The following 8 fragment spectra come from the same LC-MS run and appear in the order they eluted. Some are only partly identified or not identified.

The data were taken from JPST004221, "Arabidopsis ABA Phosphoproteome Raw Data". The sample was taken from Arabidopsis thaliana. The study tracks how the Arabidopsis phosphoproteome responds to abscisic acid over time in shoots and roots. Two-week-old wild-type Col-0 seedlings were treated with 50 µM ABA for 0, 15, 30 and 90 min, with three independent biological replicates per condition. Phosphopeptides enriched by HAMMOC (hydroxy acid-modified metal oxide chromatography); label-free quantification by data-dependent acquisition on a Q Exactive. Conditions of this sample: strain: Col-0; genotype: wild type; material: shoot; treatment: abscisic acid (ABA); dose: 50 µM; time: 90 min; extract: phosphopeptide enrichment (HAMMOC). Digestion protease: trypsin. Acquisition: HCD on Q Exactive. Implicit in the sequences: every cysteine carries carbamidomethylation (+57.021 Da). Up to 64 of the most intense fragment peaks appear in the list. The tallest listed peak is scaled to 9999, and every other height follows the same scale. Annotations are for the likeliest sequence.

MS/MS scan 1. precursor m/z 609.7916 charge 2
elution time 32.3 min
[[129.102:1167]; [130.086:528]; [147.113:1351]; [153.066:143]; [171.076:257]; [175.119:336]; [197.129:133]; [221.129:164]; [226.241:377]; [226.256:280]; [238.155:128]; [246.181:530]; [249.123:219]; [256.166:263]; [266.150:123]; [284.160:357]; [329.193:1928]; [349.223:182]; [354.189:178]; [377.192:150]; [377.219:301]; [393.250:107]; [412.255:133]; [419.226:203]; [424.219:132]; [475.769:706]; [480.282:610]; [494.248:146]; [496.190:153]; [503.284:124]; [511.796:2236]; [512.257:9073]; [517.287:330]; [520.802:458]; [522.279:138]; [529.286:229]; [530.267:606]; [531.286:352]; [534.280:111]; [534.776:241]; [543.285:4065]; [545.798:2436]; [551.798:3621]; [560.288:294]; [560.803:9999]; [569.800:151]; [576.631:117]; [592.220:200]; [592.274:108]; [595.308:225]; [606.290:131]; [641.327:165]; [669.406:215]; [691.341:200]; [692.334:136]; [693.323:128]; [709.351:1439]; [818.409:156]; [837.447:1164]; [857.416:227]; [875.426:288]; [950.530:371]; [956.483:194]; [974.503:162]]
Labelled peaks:
y1-18 129.10
y1-17 130.09
y1 147.11
b2-98 171.08
y2 246.18
b3-98 284.16
y3 393.25
b4-98 412.26
y7^2 419.23
y8^2 475.77
y4 480.28
y9-98^2 517.29
parent-98^2 560.80
y5 595.31
b6-98 641.33
y6-18 691.34
y6 709.35
y7 837.45
b8-98 875.43
y8 950.53
b9-98 974.50
Best hit: ST(ph)LKNDSFVK, probability 0.90; else S(ph)TLKNDSFVK, probability 0.10
The peaks do not settle the modification site.
PTMs: phosphorylation on T2
Measured neutral mass: 1217.569 Da

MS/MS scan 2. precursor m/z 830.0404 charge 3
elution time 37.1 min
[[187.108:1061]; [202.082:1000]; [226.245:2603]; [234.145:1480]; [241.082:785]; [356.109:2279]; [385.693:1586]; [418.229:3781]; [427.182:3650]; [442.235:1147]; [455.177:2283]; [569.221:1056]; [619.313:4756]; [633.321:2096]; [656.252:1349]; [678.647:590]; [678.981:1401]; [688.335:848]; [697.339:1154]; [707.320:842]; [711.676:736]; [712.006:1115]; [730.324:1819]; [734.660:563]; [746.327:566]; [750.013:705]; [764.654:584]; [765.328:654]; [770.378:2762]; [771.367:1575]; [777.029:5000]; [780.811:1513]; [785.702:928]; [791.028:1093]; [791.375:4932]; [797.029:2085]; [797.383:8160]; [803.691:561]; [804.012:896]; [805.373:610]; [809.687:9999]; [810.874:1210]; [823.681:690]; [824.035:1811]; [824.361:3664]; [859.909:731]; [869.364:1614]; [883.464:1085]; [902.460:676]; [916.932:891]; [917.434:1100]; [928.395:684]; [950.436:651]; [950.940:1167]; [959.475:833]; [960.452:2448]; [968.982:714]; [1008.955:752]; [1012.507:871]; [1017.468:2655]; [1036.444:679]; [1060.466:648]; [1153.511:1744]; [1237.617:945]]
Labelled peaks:
internal NS 202.08
y2 234.15
b2 241.08
b3 356.11
y7^2 385.69
y4 418.23
a4 427.18
y8^2 442.24
b4 455.18
b5 569.22
y11^2 619.31
y6 633.32
b6 656.25
y13-98^2 697.34
y19^3 711.68
y19^3 iso1 712.01
y13^2 746.33
y20^3 750.01
y7 770.38
parent-98^3 797.38
b15-98^2 810.87
parent-18^3 824.04
parent-17^3 824.36
y15^2 859.91
b8 869.36
y8 883.46
y16^2 916.93
y16^2 iso1 917.43
b16^2 928.40
y17^2 960.45
y18-17^2 1008.96
y9 1012.51
y18^2 1017.47
b11-98 1153.51
y11 1237.62
Best hit: (pyro)-QEDVNSNVKSS(ph)PQEIHSQPSSK, probability 0.60; else (pyro)-QEDVNSNVKS(ph)SPQEIHSQPSSK, probability 0.40
The peaks do not settle the modification site.
Measured neutral mass: 2487.099 Da

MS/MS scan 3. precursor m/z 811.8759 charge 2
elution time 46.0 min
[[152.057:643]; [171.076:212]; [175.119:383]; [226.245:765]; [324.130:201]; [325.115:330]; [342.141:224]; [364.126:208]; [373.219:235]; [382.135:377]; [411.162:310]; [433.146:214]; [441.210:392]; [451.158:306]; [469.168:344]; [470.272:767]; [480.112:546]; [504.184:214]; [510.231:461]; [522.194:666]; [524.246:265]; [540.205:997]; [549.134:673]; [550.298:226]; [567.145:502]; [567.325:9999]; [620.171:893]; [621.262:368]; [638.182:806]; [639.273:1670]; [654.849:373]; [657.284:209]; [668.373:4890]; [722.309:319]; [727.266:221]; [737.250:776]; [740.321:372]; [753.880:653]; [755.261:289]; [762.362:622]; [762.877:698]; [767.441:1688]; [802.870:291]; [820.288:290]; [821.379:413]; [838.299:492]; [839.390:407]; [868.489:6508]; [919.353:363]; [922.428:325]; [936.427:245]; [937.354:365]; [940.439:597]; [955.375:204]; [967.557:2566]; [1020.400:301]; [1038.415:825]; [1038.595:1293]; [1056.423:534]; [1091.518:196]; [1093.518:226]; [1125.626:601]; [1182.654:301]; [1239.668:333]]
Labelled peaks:
y1 175.12
y3 373.22
y4 470.27
b5-18 480.11
y5-17 550.30
b6-18 567.15
y5 567.33
b7-18 638.18
y14-98^2 654.85
b8-98 657.28
y6 668.37
a8 727.27
b8-18 737.25
b8 755.26
y7 767.44
parent-18^2 802.87
b9-18 838.30
y8 868.49
b10 955.38
y9 967.56
b11-18 1038.42
y10 1038.60
b11 1056.42
y11 1125.63
y12 1182.65
y13 1239.67
Best hit: ESS(ph)GGSAVTVTPPPTR, probability 0.85; else ES(ph)SGGSAVTVTPPPTR, probability 0.10
The peaks do not settle the modification site.
PTMs: phosphorylation on S3
Measured neutral mass: 1621.737 Da

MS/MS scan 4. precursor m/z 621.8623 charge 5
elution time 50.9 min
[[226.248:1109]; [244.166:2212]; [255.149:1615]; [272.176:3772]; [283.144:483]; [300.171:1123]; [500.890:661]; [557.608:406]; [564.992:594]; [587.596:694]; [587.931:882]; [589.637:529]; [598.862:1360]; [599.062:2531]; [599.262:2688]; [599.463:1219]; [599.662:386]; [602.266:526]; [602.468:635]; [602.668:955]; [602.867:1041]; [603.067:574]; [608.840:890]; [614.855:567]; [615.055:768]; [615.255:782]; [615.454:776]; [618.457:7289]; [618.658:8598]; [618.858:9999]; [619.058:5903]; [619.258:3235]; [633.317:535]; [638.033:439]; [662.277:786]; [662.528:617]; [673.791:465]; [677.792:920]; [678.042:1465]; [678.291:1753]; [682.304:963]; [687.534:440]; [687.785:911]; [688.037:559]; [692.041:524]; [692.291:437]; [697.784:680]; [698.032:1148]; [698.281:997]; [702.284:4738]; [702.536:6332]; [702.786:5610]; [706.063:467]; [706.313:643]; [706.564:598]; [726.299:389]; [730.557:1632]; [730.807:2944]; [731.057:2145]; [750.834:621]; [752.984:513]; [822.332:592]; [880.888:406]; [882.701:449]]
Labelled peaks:
y2 244.17
a2 272.18
b2 300.17
y12^3 500.89
y14^3 587.60
y14^3 iso1 587.93
parent-98^5 602.27
parent-98^5 iso1 602.47
parent-98^5 iso2 602.67
parent-98^5 iso3 602.87
parent-17^5 618.46
parent-17^5 iso1 618.66
parent-17^5 iso2 618.86
parent-17^5 iso3 619.06
y11-98^2 633.32
y11-17^2 673.79
y11^2 682.30
y12^2 750.83
y14^2 880.89
y21^3 882.70
Best hit: WLCCACHVEEPYHSSENEHLRS(ph)PK, probability 0.80; else WLCCACHVEEPYHS(ph)SENEHLRSPK, probability 0.05; else another sequence or form, probability 0.15
The peaks do not settle the modification site.
Measured neutral mass: 3104.275 Da

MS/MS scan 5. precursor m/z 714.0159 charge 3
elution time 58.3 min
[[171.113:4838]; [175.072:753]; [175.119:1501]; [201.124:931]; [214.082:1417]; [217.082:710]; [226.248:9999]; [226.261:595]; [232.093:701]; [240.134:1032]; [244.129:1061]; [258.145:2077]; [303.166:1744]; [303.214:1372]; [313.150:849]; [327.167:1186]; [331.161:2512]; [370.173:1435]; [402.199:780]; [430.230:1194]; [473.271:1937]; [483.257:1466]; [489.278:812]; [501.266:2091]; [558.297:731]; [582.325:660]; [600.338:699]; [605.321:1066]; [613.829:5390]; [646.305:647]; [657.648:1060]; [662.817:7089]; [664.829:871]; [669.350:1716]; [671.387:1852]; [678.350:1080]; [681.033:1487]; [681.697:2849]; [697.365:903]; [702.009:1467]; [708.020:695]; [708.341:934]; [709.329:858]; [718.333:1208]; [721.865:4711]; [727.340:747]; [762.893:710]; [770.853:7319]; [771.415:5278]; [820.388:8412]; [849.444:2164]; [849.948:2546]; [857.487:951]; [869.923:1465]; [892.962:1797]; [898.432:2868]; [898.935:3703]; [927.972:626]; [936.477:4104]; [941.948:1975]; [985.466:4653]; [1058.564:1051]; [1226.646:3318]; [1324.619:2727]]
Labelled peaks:
b2 171.11
internal SS 175.07
y1 175.12
internal IS 201.12
internal SSG-18 214.08
internal SE 217.08
internal SSG 232.09
b3-18 240.13
internal SGV 244.13
b3 258.15
y2 303.21
b4-18 327.17
internal SSGV 331.16
internal PASN 370.17
b5 402.20
a6 473.27
b6-18 483.26
y4 489.28
b6 501.27
y5-98 558.30
b7-18 582.33
b7 600.34
y12-98^2 613.83
y12^2 662.82
b8-18 669.35
y6-98 671.39
y13-98^2 678.35
parent-17^3 708.34
y13-18^2 718.33
y14-98^2 721.87
y13^2 727.34
y14^2 770.85
y15^2 820.39
y17-98^2 849.44
y17-98^2 iso1 849.95
y8-98 857.49
y16^2 869.92
y18-98^2 892.96
y17^2 898.43
y17^2 iso1 898.94
y19-98^2 936.48
y18^2 941.95
y19^2 985.47
y10-98 1058.56
y12-98 1226.65
y12 1324.62
Best hit: GISSGVVSEPASNSVIS(ph)GEKR, probability 0.98
PTMs: phosphorylation on S17
Measured neutral mass: 2139.026 Da

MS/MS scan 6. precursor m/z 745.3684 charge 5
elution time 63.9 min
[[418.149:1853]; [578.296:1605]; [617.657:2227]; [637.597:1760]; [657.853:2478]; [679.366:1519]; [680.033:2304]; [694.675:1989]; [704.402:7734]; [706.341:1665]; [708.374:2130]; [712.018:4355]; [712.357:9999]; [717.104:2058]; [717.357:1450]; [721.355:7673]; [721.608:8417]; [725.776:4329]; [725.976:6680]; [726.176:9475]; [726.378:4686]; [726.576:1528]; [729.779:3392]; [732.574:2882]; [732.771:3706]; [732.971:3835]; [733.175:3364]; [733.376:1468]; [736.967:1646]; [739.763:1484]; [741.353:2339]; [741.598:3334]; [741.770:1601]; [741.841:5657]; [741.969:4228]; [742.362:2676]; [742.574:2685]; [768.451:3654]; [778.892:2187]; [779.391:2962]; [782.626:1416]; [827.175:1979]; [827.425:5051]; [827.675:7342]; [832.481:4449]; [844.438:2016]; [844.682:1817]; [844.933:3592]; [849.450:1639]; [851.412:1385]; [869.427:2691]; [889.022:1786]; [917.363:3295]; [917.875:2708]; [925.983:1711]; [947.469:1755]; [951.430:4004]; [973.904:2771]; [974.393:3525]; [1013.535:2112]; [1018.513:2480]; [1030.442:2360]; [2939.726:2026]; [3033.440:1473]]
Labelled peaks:
b3 418.15
y14^2 704.40
parent-98^5 725.78
parent-98^5 iso1 725.98
parent-98^5 iso2 726.18
parent-98^5 iso3 726.38
parent-64^5 732.57
parent-64^5 iso1 732.77
parent-64^5 iso2 732.97
parent-64^5 iso3 733.18
parent-18^5 741.77
parent-17^5 741.97
y15^2 768.45
y16^2 832.48
y24^3 849.45
y17^2 889.02
b16^2 917.36
b17^2 973.90
b18^2 1030.44
Best hit: HIS(ph)PSQSNM(ox)VHCSASNILQKPSRPAISTPPVASK, probability 0.55; else another sequence or form, probability 0.45
Measured neutral mass: 3721.806 Da

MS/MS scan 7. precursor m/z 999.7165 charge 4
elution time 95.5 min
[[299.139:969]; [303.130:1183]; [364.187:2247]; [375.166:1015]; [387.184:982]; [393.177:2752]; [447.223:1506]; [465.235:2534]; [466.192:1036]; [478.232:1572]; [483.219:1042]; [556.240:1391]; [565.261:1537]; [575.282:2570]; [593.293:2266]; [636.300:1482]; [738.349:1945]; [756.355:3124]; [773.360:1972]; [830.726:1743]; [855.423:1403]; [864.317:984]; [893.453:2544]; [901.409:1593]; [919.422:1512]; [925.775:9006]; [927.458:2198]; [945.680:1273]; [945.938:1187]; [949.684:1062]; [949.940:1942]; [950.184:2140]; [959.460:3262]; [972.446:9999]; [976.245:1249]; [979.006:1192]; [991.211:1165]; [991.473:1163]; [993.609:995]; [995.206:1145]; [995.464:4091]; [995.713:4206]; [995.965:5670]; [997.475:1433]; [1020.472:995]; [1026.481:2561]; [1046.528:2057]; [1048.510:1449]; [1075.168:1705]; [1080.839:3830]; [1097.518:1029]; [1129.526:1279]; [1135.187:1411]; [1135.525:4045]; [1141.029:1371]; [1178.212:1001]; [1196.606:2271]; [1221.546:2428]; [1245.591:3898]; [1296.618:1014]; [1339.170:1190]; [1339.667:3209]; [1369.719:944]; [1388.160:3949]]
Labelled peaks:
internal SNT 303.13
b3 364.19
internal YTQ-18 375.17
y7^2 387.18
internal YTQ 393.18
b4-18 447.22
b4 465.24
internal YSNT 466.19
y4 478.23
internal YTQY 556.24
y5 565.26
b5-18 575.28
b5 593.29
y6 636.30
b6-18 738.35
b6 756.36
y7 773.36
y23^3 830.73
b7-18 901.41
b7 919.42
y26^3 925.78
y17^2 927.46
y34^4 949.68
y34^4 iso1 949.94
y34^4 iso2 950.18
y27^3 959.46
parent-18^4 995.21
parent-17^4 995.46
parent-17^4 iso1 995.71
parent-17^4 iso2 995.97
y28^3 997.48
y29^3 1026.48
y30^3 1080.84
y31^3 1135.19
y31^3 iso1 1135.53
y23-98^2 1196.61
b10 1221.55
y23^2 1245.59
y26-98^2 1339.17
y26-98^2 iso1 1339.67
y13 1369.72
y26^2 1388.16
Best hit: SIYTQYYSNTPSTPLSTAS(ph)PYHSPSVSLIHASPSM(ox)K, probability 0.50; else SIYTQYYSNTPSTPLS(ph)TASPYHSPSVSLIHASPSM(ox)K, probability 0.25; else SIYTQYYSNTPSTPLST(ph)ASPYHSPSVSLIHASPSM(ox)K, probability 0.10; else another sequence or form, probability 0.15
The peaks do not settle the modification site.
Measured neutral mass: 3994.837 Da

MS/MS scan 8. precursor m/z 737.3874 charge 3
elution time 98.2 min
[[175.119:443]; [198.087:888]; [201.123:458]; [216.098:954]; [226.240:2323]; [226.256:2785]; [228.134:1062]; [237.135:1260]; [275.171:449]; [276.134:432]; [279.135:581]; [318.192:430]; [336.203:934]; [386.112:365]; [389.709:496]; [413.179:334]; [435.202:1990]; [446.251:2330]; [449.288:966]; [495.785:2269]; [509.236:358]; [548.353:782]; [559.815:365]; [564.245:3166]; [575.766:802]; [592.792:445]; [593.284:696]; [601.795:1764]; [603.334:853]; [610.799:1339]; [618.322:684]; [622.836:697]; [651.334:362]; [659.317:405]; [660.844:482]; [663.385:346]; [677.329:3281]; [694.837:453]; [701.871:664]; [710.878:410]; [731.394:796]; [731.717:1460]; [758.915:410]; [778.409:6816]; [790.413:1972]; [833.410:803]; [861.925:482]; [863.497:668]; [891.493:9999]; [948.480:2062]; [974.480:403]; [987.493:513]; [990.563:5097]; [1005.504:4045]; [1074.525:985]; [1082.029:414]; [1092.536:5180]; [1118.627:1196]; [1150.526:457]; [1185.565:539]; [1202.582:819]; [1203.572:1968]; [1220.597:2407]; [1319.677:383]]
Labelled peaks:
internal QS-18 198.09
internal QS 216.10
internal VQ 228.13
b2 237.14
y2 275.17
b3-18 318.19
b3 336.20
b7^2 389.71
y3 435.20
b8^2 446.25
b4 449.29
b9^2 495.79
b5 548.35
b10^2 559.82
y4 564.25
y11-18^2 601.80
b11^2 603.33
y11^2 610.80
b12-18^2 622.84
y5-18 659.32
b6 663.39
y5 677.33
b14-18^2 701.87
b14^2 710.88
parent-17^3 731.72
b7 778.41
y6 790.41
a8 863.50
b8 891.49
y8 948.48
y9-18 987.49
b9 990.56
y9 1005.50
y10-18 1074.53
y10 1092.54
b10 1118.63
y11-18 1202.58
y11-17 1203.57
y11 1220.60
Best hit: HVVIVDDLVQSGGTLIECQK, probability 0.99
PTMs: only the fixed ones
Measured neutral mass: 2209.140 Da